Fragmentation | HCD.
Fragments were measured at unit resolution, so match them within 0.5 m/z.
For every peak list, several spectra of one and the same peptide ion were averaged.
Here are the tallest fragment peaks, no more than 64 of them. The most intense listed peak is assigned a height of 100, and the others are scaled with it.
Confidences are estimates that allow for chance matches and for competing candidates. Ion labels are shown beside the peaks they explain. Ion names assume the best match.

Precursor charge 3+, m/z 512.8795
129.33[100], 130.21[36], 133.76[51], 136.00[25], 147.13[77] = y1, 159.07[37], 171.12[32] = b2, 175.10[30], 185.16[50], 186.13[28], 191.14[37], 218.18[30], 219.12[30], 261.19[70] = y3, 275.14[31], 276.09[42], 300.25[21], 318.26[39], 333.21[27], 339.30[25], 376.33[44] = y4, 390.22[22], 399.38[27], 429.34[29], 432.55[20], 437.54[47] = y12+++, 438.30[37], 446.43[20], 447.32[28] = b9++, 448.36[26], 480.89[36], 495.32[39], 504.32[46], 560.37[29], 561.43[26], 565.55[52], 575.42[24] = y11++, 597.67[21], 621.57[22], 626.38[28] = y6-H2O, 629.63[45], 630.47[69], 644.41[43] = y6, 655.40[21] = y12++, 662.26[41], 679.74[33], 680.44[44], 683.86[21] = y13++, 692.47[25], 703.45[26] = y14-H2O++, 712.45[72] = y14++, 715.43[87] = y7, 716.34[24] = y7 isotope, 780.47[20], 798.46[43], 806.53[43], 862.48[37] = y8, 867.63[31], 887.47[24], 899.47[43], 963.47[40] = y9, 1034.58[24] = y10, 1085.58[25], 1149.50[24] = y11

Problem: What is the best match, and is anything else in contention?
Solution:
#1 IGGC[+57.0215]DATM[+15.9949]AMHDGGK [very high, 98%]

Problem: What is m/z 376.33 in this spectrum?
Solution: The peak at m/z 376.33 comes from y4, that is, the last 4 residues (DGGK), charge 1+.